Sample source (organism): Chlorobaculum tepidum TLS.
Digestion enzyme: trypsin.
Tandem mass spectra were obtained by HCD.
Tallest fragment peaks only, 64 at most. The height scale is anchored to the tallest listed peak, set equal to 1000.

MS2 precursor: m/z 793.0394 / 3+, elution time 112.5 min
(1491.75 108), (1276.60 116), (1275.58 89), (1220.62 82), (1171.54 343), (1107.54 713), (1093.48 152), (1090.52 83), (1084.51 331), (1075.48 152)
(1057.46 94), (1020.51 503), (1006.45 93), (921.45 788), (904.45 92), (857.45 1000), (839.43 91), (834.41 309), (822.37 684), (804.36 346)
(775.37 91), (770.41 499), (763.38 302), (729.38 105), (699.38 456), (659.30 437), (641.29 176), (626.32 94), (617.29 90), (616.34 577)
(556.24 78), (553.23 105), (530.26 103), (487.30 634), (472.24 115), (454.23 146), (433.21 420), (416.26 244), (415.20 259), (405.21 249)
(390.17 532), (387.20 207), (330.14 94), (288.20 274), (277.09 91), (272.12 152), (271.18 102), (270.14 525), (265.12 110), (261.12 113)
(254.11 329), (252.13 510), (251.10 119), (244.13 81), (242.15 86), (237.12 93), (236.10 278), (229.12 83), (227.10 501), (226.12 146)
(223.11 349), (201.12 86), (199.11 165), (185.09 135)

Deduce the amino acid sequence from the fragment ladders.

Since the precursor at m/z 793.0394 has charge 3+, its neutral mass is 2376.096 Da.

Start at 19.018 (water plus a proton) and follow the y series from the C-terminus:
y2 288.20: +269.18 = tentatively L/I + R, order unknown
y3 416.26: +128.06 = Q
y4 487.30: +71.04 = A
y5 616.34: +129.04 = E
y6 763.38: +147.04 = M(+15.99)
y7 834.41: +71.03 = A
y8 921.45: +87.04 = S
y9 1084.51: +163.06 = Y
y10 1171.54: +87.03 = S
Step from the last y ion to MH+: 1205.56 = a gap that this step does not resolve

b series, N-terminal end first, starting from the mass of a proton (1.007):
b 270.14: +269.13 = a gap that this step does not resolve
b 433.21: +163.07 = Y
b 530.26: +97.05 = P
b 659.30: +129.04 = E
b 822.37: +163.07 = Y
b 1006.45: +184.08 = tentatively P + S, order unknown
b 1093.48: +87.03 = S

Across the two ladders, b 1093.48 to the complement of y 1171.54: 113.09 = L/I

Combined: [269.13 Da]YPEY[184.08 Da]SLSYSAM[Oxidation]EAQ[269.18 Da]. These steps give only the mass of each gap. Each L may be isoleucine.

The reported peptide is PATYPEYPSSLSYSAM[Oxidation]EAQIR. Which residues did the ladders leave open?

The gap of 269.13 is PAT, calculated 269.138.
The gap of 184.08 is PS, calculated 184.085.
The gap of 269.18 is IR, calculated 269.185.
Its calculated mass is 2376.094 Da, and the precursor gives 2376.096.

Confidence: 99%
Labelled peaks:
mz,ion
185.09,internal-PS
199.11,internal-PE-CO
201.12,internal-SL
223.11,internal-SY-CO
227.10,internal-PE
237.12,internal-TY-CO
242.15,a3+
251.10,internal-SY
252.13,b3-H2O+
254.11,internal-PSS-H2O
261.12,internal-YP
265.12,internal-TY
270.14,b3+
271.18,y2-NH3+
272.12,internal-PSS
277.09,internal-M[Oxidation]E
288.20,y2+
390.17,internal-YPE
405.21,a4+
415.20,b4-H2O+
416.26,y3+
433.21,b4+
472.24,internal-PSSLS
487.30,y4+
530.26,b5+
553.23,internal-YPEY
616.34,y5+
641.29,b6-H2O+
659.30,b6+
699.38,y6-CH4SO+
763.38,y6+
770.41,y7-CH4SO+
804.36,b7-H2O+
822.37,b7+
834.41,y7+
857.45,y8-CH4SO+
921.45,y8+
1006.45,b9+
1020.51,y9-CH4SO+
1075.48,b10-H2O+
1084.51,y9+
1093.48,b10+
1107.54,y10-CH4SO+
1171.54,y10+
1220.62,y11-CH4SO+
1275.58,b12-H2O+
1491.75,y14-CH4SO+